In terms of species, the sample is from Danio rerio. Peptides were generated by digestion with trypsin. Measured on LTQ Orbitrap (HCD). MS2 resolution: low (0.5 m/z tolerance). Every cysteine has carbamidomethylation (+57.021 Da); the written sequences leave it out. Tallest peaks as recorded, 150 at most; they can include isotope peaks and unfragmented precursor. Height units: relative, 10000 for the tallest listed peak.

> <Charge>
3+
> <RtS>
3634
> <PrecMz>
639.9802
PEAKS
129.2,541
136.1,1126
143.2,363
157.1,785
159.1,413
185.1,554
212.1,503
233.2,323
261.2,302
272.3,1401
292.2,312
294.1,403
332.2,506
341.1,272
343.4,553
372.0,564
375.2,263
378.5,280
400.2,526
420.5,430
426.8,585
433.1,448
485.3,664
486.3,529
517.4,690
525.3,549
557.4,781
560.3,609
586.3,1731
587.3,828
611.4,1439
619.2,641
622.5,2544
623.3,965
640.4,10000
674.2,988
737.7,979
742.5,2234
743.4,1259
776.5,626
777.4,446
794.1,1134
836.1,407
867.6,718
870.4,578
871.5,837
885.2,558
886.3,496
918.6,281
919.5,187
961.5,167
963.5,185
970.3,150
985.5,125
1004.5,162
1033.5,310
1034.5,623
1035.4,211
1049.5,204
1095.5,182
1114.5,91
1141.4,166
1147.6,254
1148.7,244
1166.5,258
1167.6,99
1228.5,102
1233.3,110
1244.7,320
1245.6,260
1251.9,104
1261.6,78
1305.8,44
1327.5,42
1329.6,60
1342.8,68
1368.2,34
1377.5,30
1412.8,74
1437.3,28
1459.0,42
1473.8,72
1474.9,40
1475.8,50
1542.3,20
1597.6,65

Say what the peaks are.
272.3,y2 +PR
400.2,y3 +K
586.3,y4 +W
343.4,y5²⁺ +V
742.5,y6 +G
372.0,y6²⁺
870.4,y7 +Q
1033.5,y8 +Y
517.4,y8²⁺
1147.6,y9 +N
1244.7,y10 +P
622.5,y10²⁺
1473.8,y12 +DN
737.7,y12²⁺
794.1,y13²⁺ +I
867.6,y14²⁺ +M[Oxidation]
611.4,y15³⁺ +P
185.1,b2 +SP
332.2,b3 +M[Oxidation]
560.3,b5 +ID
674.2,b6 +N
136.1,imm(Y)
159.1,imm(W)
587.3,y4 M+1
1245.6,y10 M+1
1474.9,y12 M+1

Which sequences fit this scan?
SPM[Oxidation]IDNPNYQGVWKPR
Match confidence: 99%